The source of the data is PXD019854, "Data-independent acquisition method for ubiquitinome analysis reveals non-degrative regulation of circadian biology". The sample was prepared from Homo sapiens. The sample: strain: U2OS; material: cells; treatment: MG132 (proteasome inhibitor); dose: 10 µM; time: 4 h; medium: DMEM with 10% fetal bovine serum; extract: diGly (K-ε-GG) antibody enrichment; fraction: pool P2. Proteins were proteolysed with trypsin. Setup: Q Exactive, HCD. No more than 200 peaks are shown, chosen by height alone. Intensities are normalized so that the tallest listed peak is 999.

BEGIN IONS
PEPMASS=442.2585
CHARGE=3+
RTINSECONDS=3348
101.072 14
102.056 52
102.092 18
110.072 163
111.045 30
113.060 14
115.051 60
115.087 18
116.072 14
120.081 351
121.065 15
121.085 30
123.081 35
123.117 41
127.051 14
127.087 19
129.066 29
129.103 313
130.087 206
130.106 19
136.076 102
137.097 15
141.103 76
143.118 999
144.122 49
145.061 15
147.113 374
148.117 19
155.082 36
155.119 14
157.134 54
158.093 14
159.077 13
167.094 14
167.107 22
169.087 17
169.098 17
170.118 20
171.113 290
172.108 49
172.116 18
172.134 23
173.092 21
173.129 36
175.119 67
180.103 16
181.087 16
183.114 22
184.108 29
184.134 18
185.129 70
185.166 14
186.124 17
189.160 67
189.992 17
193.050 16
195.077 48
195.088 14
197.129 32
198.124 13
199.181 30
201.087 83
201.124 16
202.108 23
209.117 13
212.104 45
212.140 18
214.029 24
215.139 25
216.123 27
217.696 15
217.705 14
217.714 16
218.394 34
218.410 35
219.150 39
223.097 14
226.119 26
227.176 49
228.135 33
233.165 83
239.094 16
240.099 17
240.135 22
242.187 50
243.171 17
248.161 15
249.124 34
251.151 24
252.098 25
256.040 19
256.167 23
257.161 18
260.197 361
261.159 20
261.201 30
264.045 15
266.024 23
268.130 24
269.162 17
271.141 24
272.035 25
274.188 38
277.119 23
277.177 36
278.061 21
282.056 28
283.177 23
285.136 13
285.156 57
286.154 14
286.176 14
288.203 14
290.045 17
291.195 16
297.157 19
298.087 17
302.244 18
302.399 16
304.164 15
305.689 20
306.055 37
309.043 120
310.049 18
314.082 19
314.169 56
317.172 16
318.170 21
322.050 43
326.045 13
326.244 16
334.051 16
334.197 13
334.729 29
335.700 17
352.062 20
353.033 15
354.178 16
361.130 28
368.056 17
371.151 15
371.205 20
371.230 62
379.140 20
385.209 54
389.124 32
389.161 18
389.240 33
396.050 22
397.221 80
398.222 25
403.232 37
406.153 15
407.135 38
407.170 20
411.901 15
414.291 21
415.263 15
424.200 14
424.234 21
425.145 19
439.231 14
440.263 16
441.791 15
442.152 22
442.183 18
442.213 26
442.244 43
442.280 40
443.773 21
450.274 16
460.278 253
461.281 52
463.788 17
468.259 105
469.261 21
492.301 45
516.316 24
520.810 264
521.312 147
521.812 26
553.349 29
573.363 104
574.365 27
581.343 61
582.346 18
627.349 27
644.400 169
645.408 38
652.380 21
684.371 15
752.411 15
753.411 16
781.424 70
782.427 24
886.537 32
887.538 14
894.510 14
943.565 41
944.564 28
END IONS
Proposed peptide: GLNPGK[GG]AIAEIK
Reliability: firm, 99%
PTMs: a diglycine remnant of ubiquitin on K6 | Precursor error: +2.0 ppm | Matched intensity: 55% | Backbone bonds with an ion: 10 of 11 | Precursor neutral mass: 1323.754 Da
What each peak is: 143.118 [a2] | 147.113 [y1] | 260.197 [y2] | 129.103 [y1-18] | 171.113 [b2] | 520.810 [y9^2] | 460.278 [y4] | 130.087 [y1-17] | 644.400 [y6] | 521.312 [y9^2+i] | 468.259 [int(PGK[GG]A)] | 573.363 [y5] | 201.087 [int(AE)] | 397.221 [int(PGK[GG])] | 185.129 [int(AI)] | 371.230 [y3-18] | 581.343 [int(PGK[GG]AI)] | 285.156 [b3] | 385.209 [int(AIAE)] | 157.134 [int(AI-28)] | 102.056 [imm E] | 461.281 [y4+i] | 242.187 [y2-18] | 144.122 [a2+i] | 212.104 [int(NP)] | 943.565 [y8] | 645.408 [y6+i] | 155.082 [int(PG)] | 228.135 [int(LN)] | 389.240 [y3] | 886.537 [y7] | 261.201 [y2+i] | 184.108 [int(NP-28)] | 944.564 [y8+i] | 574.365 [y5+i] | 521.812 [y9^2+2i] | 398.222 [int(PGK[GG])+i] | 268.130 [b3-17] | 256.167 [int(AIA)] | 173.092 [int(AE-28)] | 469.261 [int(PGK[GG]A)+i] | 652.380 [int(PGK[GG]AIA)] | 371.205 [int(GK[GG]A)] | 127.087 [int(PG-28)] | 148.117 [y1+i] | 130.106 [y1-18+i] | 582.346 [int(PGK[GG]AI)+i] | 172.116 [b2+i] | 257.161 [a3] | 243.171 [y2-17] | 752.411 [b7] | 439.231 [b5] | 887.538 [y7+i]